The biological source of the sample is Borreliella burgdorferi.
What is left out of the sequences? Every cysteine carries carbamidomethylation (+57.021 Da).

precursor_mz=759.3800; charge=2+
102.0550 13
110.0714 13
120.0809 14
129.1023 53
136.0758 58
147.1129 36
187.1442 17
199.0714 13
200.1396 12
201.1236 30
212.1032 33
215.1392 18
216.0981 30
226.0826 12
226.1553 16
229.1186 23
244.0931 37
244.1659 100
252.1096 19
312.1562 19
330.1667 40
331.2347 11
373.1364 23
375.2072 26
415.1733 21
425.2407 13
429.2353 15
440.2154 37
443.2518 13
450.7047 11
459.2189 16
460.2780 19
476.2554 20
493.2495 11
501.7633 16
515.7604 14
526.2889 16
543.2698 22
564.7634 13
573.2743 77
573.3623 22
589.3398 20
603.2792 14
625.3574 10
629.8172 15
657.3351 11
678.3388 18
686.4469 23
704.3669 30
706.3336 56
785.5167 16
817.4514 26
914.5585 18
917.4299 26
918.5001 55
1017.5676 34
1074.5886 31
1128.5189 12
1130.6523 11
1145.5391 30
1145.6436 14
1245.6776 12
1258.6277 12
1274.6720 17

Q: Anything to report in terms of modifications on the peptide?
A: No.

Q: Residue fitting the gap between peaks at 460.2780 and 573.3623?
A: Delta = 113.0843; match: leucine or isoleucine (L/I) (residue mass 113.0841).

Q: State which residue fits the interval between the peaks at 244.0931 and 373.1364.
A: The spacing comes out at 129.0433. That corresponds to glutamate (E), residue mass 129.0426.

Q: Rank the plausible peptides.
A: NEEACEVIIEAIK
P(correct): 99%

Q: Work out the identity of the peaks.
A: 129.10 (y(1)-18) | 244.09 (b(2)) | 147.11 (y(1)) | 1074.59 (y(9)) | 216.10 (a(2)) | 686.45 (y(6)) | 373.14 (b(3)) | 573.36 (y(5)) | 460.28 (y(4)) | 914.56 (y(8)) | 1274.67 (y(11)) | 785.52 (y(7)) | 443.25 (y(4)-17) | 102.06 (E immonium) | 226.08 (b(2)-18) | 331.23 (y(3))

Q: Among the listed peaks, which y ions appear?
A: y1, y3, y4, y5, y6, y7, y8, y9 and y11.

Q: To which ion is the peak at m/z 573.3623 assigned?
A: The peak at m/z 573.3623 comes from y(5), that is, the last 5 residues (IEAIK), charge 1+.

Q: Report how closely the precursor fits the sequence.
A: Calculated m/z 759.3794 implies an error of +0.7 ppm.

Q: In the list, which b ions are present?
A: b2 and b3.